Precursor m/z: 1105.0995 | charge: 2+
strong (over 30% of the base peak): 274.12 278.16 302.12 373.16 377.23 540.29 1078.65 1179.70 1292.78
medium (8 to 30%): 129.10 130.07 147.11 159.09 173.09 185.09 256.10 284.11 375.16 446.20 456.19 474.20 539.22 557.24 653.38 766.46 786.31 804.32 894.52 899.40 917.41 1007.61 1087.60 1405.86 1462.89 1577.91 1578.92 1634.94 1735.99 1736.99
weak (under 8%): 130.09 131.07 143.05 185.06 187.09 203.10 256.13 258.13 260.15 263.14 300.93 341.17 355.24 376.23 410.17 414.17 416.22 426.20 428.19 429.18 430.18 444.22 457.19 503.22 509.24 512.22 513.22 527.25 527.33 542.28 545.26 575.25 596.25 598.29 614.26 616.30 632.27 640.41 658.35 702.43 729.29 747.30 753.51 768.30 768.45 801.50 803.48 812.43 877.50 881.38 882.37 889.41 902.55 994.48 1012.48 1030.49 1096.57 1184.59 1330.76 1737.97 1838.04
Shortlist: {"DWATTGDGLLTALQLLYVMK": 0.99}
Modified residues: none | Monoisotopic mass: 2208.1500 Da | Backbone bonds with an ion: 18 of 19 | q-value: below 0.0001 | Measured neutral mass: 2208.184 Da | Stretches of unproven order: D1-W2
Peak annotations: 302.12 b2 | 1179.70 y10 | 540.29 y4 | 1292.78 y11 | 373.16 b3 | 278.16 y2 | 274.12 a2 | 1078.65 y9 | 377.23 y3 | 1007.61 y8 | 1634.94 y15 | 653.38 y5 | 474.20 b4 | 456.19 b4-18 | 1462.89 y13 | 894.52 y7 | 766.46 y6 | 147.11 y1 | 1736.99 y16 13C | 284.11 b2-18 | 185.09 internal TT-18 | 1735.99 y16 | 917.41 b9 | 899.40 b9-18 | 375.16 internal TTGD | 159.09 imm. W | 1578.92 y14 13C | 1577.91 y14 | 1405.86 y12 | 173.09 internal AT | 804.32 b8 | 786.31 b8-18 | 129.10 y1-18 | 614.26 b6-18 | 130.09 y1-17 | 1012.48 b10-18 | 877.50 y7-17 | 1030.49 b10 | 203.10 internal TT | 632.27 b6 | 263.14 internal YV | 258.13 internal WA | 260.15 y2-18 | 575.25 b5 | 355.24 internal LQL | 729.29 b7-18 | 747.30 b7 | 376.23 internal LYV

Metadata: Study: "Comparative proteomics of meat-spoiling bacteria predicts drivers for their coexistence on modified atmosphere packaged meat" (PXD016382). Experimental condition: material: bacterial cells; medium: meat simulation medium; time: exponential growth phase. Digestion protease: trypsin. Instrument: Q Exactive HF-X (fragmentation by HCD).